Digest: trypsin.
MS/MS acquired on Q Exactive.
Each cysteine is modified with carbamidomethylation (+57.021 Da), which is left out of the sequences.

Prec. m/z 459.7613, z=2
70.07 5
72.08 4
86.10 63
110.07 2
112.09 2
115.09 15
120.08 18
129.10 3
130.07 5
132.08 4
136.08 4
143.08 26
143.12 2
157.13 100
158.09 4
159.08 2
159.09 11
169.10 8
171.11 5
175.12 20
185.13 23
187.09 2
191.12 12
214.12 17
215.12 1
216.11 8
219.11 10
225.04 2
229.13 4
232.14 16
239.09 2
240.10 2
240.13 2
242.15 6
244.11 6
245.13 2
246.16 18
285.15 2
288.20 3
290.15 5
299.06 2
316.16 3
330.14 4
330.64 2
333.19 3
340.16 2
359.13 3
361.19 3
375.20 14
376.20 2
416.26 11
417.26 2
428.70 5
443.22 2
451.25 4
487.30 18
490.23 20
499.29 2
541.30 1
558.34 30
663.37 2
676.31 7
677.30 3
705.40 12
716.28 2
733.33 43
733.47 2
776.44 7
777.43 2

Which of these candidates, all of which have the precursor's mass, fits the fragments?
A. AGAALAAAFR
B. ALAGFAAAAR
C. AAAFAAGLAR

Answer: C (AAAFAAGLAR). Ion matches (b and y): 1 for A, 3 for B and 10 for C.

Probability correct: 0.99
Peak assignments: 86.10: Imm-L/I; 112.09: Imm-R-17; 115.09: a2; 120.08: Imm-F; 143.08: b2; 143.12: int. GL-28; 158.09: y1-17; 171.11: int. GL; 175.12: y1; 191.12: int. AF-28; 214.12: b3; 219.11: int. AF; 229.13: y2-17; 246.16: y2; 290.15: int. AAF; 333.19: a4; 361.19: b4; 416.26: y4; 451.25: p-17(2+); 487.30: y5; 558.34: y6; 705.40: y7; 776.44: y8
Probable second peptide in the scan: ALGWDEAR (2+), giving 185.13: b2; 242.15: b3; 375.20: y3; 490.23: y4; 676.31: y5; 733.33: y6